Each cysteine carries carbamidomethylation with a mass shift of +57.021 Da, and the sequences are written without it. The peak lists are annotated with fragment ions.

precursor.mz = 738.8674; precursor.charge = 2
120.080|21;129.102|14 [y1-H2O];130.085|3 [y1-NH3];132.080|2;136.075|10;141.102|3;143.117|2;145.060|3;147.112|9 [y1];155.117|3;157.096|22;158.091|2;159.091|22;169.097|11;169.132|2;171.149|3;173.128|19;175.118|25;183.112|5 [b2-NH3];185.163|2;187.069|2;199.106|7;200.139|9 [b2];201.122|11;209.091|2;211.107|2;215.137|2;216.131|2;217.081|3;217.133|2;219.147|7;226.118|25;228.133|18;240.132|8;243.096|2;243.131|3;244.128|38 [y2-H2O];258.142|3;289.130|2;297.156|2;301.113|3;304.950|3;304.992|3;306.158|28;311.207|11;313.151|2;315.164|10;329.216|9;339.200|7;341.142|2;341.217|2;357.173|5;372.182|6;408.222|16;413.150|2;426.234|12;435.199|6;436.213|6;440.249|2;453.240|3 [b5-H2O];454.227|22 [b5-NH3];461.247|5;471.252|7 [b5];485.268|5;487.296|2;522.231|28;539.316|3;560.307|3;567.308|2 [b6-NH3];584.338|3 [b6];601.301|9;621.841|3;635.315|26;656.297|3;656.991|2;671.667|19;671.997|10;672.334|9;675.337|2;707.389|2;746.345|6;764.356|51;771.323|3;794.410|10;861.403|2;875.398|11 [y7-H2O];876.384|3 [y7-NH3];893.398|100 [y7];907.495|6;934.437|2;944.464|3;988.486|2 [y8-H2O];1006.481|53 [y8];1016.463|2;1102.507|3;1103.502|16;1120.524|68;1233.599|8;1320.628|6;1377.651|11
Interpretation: KAPSSLIDDCKDK
Probability: 0.85
PTMs: only the fixed ones | Molecular formula: C61H105N17O23S | Mass error: -5.9 ppm | Cleavages seen: 4 of 12 | Protein match: TBC1 domain family member 4 (Tbc1d4, Q8BYJ6) | Location: 216-228 | Observed mass: 1475.720 Da | Order taken from the database: K1-A2, P3-S5, I7-D12

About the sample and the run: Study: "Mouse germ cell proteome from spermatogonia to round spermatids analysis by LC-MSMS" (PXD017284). Species sampled: Mus musculus. Experimental condition: material: male germ cells; fraction: fraction 1. Peptides were generated by digestion with trypsin. Spectra were recorded on Q Exactive HF using HCD fragmentation.